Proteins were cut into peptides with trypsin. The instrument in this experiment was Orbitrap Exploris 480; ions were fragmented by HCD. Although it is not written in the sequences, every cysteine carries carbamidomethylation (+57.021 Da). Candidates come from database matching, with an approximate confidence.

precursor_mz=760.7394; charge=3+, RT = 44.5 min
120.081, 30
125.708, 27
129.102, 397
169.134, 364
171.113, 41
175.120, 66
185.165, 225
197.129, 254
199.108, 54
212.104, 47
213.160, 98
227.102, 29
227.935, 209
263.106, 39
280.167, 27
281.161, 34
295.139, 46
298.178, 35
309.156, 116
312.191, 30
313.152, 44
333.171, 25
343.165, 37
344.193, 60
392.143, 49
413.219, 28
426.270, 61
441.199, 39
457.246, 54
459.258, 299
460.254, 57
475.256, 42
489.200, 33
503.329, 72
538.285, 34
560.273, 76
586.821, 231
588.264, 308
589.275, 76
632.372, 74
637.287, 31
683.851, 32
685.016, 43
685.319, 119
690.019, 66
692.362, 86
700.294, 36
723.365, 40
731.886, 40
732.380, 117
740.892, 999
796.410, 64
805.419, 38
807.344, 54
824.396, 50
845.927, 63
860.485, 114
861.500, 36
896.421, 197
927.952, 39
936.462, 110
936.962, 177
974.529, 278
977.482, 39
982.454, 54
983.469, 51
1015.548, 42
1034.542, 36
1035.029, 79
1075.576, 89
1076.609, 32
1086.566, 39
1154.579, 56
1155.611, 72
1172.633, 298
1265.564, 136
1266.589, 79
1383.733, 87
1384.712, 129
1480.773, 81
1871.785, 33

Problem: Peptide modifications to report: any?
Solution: No modifications to list.

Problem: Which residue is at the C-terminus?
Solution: Arginine, R.

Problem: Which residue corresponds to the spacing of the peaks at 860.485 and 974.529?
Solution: The separation is 114.044, consistent with asparagine (N) at residue mass 114.043.

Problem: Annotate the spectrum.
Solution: 175.12 (y1), 503.33 (y4), 632.37 (y5), 860.49 (y7), 974.53 (y8), 1075.58 (y9), 538.29 (y9^2+), 1172.63 (y10), 586.82 (y10^2+), 1383.73 (y12), 692.36 (y12^2+), 1480.77 (y13), 740.89 (y13^2+), 805.42 (y14^2+), 936.46 (y16^2+), 690.02 (y18^3+), 213.16 (b2), 1155.61 (y10-NH3), 683.85 (y12-NH3^2+), 731.89 (y13-H2O^2+), 732.38 (y13-NH3^2+), 796.41 (y14-H2O^2+), 927.95 (y16-NH3^2+), 977.48 (y17-NH3^2+), 185.17 (a2), 169.13 (VP-CO internal), 171.11 (PT-CO internal), 197.13 (VP internal), 199.11 (PT internal), 212.10 (PN internal), 227.10 (EP internal), 295.14 (NPT-H2O internal), 309.16 (PPN internal), 313.15 (NPT internal), 392.14 (FDE internal), 489.20 (FDEP internal), 588.26 (PVFDE internal), 685.32 (PVFDEP internal), 120.08 (immonium F), 936.96 (y16^2+ isotope)

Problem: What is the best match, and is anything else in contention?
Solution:
  IVPVFDEPPNPTNVEESLKR, very likely